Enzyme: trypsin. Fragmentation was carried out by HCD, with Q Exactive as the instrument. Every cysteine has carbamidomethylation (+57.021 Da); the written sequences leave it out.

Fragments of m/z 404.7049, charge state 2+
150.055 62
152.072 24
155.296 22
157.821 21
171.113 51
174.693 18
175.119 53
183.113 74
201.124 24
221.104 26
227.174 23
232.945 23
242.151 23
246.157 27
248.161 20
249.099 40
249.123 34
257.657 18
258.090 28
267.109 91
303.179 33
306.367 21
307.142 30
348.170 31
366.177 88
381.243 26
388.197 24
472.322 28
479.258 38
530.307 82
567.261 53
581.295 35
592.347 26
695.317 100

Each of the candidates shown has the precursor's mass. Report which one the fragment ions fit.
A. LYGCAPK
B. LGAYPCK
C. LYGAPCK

Candidate B. Ion types: b and y; matched: 1 for A, 5 for B and 2 for C.

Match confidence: 90%
Interpreted peaks: 171.113 b2; 242.151 b3; 307.142 y2; 567.261 y4; 695.317 y6